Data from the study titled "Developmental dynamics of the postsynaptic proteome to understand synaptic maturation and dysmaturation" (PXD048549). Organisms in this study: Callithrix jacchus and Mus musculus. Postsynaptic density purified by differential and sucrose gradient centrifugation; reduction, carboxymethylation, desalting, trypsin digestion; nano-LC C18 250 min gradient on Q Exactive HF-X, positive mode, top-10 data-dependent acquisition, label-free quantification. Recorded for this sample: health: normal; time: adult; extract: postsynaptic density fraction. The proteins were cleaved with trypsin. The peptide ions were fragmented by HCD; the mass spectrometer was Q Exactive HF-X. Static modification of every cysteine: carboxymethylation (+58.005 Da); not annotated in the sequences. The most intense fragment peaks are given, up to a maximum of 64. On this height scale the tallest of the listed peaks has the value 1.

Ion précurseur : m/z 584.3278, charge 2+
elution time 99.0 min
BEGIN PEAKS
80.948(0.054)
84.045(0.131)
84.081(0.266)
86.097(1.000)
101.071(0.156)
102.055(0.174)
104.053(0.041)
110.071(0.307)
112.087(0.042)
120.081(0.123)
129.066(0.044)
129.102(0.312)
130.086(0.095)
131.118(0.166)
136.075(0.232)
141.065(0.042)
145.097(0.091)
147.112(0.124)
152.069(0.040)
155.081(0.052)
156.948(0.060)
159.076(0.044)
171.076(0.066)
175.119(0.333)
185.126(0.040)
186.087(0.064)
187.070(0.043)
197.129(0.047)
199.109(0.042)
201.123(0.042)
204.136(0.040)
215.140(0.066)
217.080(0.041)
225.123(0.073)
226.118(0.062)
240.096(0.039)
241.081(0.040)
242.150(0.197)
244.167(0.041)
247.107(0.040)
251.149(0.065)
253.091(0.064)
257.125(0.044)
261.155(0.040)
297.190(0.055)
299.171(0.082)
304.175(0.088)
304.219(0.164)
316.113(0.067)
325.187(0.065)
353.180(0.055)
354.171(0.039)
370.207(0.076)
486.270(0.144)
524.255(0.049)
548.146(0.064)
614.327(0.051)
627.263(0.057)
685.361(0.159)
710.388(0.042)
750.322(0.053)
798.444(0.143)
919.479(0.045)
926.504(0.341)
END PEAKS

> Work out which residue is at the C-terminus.
The residue is arginine (R).

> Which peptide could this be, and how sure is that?
IQGAIAQPVDR
Probability correct: 99%

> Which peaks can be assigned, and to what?
175.12 = y1+, 486.27 = y4+, 614.33 = y5+, 685.36 = y6+, 798.44 = y7+, 926.50 = y9+, 242.15 = b2+, 299.17 = b3+, 370.21 = b4+, 225.12 = b2-NH3+, 353.18 = b4-NH3+, 257.13 = internal-QGA, 325.19 = internal-QPV, 84.05 = Imm-Q-NH3, 86.10 = Imm-L/I, 101.07 = Imm-Q, 112.09 = Imm-R-NH3

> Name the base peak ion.
The peak at m/z 86.097 is Imm-L/I: the immonium ion of leucine or isoleucine.

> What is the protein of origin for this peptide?
KIAA1549 (KIAA1549, F7EU43, Callithrix jacchus), residues 1273 to 1283.

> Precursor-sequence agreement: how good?
Against the calculated m/z of 584.3277, the error is +0.2 ppm.

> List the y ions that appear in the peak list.
y1, y4, y5, y6, y7 and y9.